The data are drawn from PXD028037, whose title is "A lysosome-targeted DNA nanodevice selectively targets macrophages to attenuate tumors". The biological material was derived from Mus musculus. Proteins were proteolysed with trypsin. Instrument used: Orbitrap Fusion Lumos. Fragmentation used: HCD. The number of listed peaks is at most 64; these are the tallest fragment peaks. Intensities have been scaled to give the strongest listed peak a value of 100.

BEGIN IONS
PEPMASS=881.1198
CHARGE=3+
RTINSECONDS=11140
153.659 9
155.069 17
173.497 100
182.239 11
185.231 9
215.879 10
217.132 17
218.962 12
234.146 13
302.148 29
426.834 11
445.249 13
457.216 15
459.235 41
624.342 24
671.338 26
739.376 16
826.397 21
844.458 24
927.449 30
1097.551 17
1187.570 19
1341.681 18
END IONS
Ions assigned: y2 +SK at 234.146 | y6 at 624.342 | y7 +N(deam) at 739.376 | y8 +S at 826.397 | y9 +T at 927.449 | y11 +GI at 1097.551 | y13 +PF at 1341.681 | y13^2 at 671.338 | b8 at 844.458
Top candidate: QFLLAAEAIDDIPFGITSN(deam)SGVFSK, fairly confident, 90%
Modifications: deamidation on N19 | Elemental formula: C121H185N27O39 | Intensity explained: 38% | Backbone bonds with an ion: 8 of 24 | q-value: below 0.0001 | Precursor neutral mass: 2640.338 Da | Order not fixed by the main ion series: Q1-A8, I9-I12, P13-F14, G15-I16, S20-F23, S24-K25